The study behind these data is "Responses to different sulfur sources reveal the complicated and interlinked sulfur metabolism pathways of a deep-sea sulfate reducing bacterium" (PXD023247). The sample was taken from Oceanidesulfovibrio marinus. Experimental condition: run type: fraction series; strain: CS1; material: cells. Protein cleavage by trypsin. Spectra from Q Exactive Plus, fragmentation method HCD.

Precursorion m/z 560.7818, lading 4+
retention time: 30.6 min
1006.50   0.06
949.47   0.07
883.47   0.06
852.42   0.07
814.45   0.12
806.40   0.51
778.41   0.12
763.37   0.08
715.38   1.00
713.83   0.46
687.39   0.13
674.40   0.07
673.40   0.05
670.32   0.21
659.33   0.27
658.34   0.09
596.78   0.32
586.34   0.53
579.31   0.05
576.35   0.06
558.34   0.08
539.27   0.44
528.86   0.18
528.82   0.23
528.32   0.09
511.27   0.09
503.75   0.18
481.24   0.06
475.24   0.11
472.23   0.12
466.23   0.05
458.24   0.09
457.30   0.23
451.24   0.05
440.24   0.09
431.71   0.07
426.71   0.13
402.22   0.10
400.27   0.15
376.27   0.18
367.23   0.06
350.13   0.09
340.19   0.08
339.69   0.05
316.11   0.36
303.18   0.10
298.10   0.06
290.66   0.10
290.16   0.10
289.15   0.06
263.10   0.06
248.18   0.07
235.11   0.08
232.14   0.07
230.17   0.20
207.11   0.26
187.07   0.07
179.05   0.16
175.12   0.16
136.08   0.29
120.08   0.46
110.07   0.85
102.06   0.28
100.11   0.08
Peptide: [TMT6plex]-GLGEEVSFDAGPHGFAHAGR (prob. 0.99)
Mods: a TMT 6/10/11-plex tag on the N-terminus; Molecular formula: C96[13C]4H147N28[15N]O30; Precursor mass error: +0.3 ppm; Share of listed intensity explained: 65%; Bond coverage: 17 of 19; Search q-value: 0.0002
Annotated peaks: {"imm. E": 102.06, "imm. H": 110.07, "imm. F": 120.08, "y1": 175.12, "int. GE": 187.07, "int. SF-CO": 207.11, "intact tag": 230.17, "y2": 232.14, "int. SF": 235.11, "int. FD": 263.10, "y3": 303.18, "int. SFD": 350.13, "b2": 400.27, "y8²⁺": 426.71, "y4": 440.24, "b3": 457.30, "y9²⁺": 475.24, "y10²⁺": 503.75, "y5": 511.27, "y11²⁺": 539.27, "a4": 558.34, "b4": 586.34, "y12²⁺": 596.78, "y6": 658.34, "y13²⁺": 670.32, "a5": 687.39, "y14²⁺": 713.83, "b5": 715.38, "b6": 814.45, "y8": 852.42, "b7-H2O": 883.47, "y9": 949.47, "y10": 1006.50}